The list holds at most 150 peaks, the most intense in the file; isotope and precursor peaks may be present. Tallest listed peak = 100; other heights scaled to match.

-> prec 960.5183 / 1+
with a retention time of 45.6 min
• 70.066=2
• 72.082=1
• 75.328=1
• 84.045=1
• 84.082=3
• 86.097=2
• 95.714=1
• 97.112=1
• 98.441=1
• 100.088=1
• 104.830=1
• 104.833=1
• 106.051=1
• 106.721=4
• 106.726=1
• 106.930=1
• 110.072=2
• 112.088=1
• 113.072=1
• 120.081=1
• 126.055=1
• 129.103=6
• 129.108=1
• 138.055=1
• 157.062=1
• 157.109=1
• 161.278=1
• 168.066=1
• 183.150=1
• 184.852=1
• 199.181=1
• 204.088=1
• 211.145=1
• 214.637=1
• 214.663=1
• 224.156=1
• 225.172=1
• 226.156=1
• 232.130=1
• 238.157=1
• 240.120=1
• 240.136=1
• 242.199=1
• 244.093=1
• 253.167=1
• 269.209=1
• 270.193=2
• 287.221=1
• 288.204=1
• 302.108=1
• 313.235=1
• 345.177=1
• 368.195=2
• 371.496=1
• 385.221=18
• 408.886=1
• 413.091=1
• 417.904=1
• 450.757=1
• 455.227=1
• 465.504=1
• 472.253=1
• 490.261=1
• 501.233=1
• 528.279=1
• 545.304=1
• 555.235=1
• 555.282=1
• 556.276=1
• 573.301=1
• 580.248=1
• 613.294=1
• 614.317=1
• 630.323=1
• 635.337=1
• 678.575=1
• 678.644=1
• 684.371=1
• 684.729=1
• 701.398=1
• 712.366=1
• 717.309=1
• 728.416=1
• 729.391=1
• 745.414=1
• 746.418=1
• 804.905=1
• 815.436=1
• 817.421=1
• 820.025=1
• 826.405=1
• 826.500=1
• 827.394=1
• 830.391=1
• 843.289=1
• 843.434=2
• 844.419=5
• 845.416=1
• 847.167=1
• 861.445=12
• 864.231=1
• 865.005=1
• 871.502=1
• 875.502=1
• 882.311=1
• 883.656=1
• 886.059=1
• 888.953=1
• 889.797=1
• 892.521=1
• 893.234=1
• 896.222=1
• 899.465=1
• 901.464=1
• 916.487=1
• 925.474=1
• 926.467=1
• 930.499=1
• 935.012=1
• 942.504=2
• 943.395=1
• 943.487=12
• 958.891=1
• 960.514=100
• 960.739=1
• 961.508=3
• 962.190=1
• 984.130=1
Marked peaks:
m/z 960.514: parent
m/z 385.221: b3
m/z 943.487: parent-NH3
m/z 942.504: parent-H2O
m/z 843.434: b8
m/z 86.097: immonium L/I
m/z 270.193: b2
m/z 112.088: immonium R-NH3
m/z 472.253: b4
m/z 729.391: b7
m/z 613.294: b6-NH3
m/z 712.366: b7-NH3
m/z 826.405: b8-NH3
m/z 573.301: b5
m/z 630.323: b6
m/z 701.398: a7
m/z 455.227: b4-NH3
m/z 545.304: a5
m/z 232.130: y2
m/z 815.436: a8
m/z 72.082: immonium V
m/z 556.276: b5-NH3
m/z 242.199: a2
Call: RLDSTGVNV (confident, 99%)
PTMs: none
Formula: C39H69N13O15
Calculated monoisotopic mass: 959.5036 Da
Precursor mass error: +7.7 ppm
Explained intensity: 65%
Backbone bonds with an ion: 7 of 8
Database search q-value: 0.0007
Order taken from the database: R1-L2
Another precursor seems to contribute: SEKGGEELL/1 at m/z 961.49, with b3 345.177, b7 717.309, y7 745.414, b8 830.391

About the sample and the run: organism=Homo sapiens. Sample details: strain: HAP1; material: cultured cells; extract: HLA class I immunopeptides (W6/32 immunoprecipitation). Enzyme field: none; sample not digested. Acquisition: HCD on Q Exactive HF.